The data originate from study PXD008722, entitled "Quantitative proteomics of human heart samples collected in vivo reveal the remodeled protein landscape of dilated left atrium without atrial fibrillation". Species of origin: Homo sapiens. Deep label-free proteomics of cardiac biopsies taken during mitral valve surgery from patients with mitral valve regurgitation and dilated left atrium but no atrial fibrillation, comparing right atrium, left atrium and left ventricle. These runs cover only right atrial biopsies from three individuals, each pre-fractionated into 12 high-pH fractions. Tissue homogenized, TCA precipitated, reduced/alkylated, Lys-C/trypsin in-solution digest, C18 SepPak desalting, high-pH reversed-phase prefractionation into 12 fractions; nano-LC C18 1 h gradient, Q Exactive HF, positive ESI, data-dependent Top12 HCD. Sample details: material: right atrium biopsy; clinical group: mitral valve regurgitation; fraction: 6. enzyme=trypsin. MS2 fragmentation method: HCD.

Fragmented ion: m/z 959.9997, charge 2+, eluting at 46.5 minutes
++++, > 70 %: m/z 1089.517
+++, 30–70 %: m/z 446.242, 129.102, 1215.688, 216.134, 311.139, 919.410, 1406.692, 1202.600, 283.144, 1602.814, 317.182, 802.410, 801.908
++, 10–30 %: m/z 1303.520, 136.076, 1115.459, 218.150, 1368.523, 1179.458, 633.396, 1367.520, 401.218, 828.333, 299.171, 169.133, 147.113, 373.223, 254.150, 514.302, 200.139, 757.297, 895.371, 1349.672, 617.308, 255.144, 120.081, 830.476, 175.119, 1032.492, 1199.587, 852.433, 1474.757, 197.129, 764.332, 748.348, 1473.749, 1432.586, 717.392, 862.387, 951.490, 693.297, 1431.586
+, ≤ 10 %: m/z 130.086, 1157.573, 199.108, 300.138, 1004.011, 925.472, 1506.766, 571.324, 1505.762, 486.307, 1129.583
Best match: SKTPVGFIGLGNMGNPMAK (prob. 0.99)
Elemental formula: C84H139N23O24S2
Theoretical neutral mass: 1917.9805 Da
Precursor error: +2.3 ppm
Intensity explained: 63%
Bonds covered: 15 of 18
Species: Homo sapiens
Termini: one end was not made by the enzyme
What each peak is:
mz,ion
120.08,F immonium
129.10,y1-H2O
130.09,y1-NH3
147.11,y1
169.13,int PV-CO
197.13,int PV
199.11,b2-NH3
200.14,y2-H2O
216.13,b2
218.15,y2
254.15,int PVG
299.17,b3-H2O
300.14,int PMA
317.18,b3
401.22,int PVGF
446.24,y4
514.30,int PVGFI
571.32,int PVGFIG
617.31,y6
717.39,b7
748.35,y7
801.91,y16++
802.41,y16++ isotope
830.48,b8
852.43,y17++
862.39,y8
919.41,y9
951.49,precursor-NH3++
1032.49,y10
1089.52,y11
1202.60,y12
1349.67,y13
1406.69,y14
1473.75,b15
1474.76,b15 isotope
1505.76,y15
1506.77,y15 isotope
1602.81,y16